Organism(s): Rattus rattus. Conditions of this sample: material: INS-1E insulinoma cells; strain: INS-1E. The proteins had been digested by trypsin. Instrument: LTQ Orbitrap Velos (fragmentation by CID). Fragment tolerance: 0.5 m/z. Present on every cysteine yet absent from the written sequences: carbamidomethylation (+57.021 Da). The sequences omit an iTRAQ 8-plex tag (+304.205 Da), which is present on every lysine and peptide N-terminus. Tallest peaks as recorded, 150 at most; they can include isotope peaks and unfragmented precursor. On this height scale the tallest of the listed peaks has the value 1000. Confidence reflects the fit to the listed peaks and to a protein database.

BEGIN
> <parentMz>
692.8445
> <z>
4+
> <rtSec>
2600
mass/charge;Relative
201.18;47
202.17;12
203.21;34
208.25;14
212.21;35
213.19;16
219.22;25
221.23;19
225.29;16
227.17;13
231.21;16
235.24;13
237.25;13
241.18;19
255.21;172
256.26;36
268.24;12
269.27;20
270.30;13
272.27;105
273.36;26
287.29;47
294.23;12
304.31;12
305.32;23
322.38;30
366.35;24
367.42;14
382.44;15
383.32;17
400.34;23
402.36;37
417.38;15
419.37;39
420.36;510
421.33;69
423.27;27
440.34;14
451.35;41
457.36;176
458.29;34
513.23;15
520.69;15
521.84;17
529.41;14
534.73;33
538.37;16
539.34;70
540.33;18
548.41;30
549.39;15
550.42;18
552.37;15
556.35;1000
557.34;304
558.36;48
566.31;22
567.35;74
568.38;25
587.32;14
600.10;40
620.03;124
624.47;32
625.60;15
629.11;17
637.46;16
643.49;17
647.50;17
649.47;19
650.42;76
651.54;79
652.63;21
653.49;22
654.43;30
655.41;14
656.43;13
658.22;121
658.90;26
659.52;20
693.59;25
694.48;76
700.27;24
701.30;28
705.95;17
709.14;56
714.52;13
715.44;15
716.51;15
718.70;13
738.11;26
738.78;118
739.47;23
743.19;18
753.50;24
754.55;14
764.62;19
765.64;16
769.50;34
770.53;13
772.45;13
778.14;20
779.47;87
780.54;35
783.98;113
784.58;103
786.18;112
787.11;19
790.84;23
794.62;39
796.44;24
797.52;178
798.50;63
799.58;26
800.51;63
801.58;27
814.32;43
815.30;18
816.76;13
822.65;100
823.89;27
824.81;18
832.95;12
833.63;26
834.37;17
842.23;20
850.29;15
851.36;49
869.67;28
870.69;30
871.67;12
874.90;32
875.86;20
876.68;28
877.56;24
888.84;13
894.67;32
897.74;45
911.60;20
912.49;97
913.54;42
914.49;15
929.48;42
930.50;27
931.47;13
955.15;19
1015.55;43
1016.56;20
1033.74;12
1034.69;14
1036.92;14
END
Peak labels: y5 at 556.35, b1 at 420.36, y5 M+1 at 557.34, b4 at 797.52, y4 at 457.36, y2-NH3 at 255.21, y11-H2O^2 or y15^3 at 620.03, y16^3 at 658.22, b15^3 at 738.78, y19^3 at 783.98, y2 at 272.27, b5 at 912.49, b4-H2O at 779.47, b3-H2O at 650.42, b2 at 567.35, b1 M+1 at 421.33, b4 M+1 at 798.50, y7 at 800.51, b5 M+1 at 913.54, y8 at 929.48, b4-H2O M+1 at 780.54, y4 M+1 at 458.29, y6-NH3 at 654.43, y8 M+1 at 930.50, y7 M+1 at 801.58, b2 M+1 at 568.38, y3 at 400.34, y6-NH3 M+1 at 655.41
Top hit: DFTEDRIW(+31.99)LNGREEDVGQPR (confidence 0.85)
Molecular formula: C111[13C]7H182N35[15N]O41; Cleavages seen: 10 of 19; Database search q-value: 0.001; From protein: Diphosphomevalonate decarboxylase (Mvd, Q62967); Residues: 60-79; Neutral mass: 2767.349 Da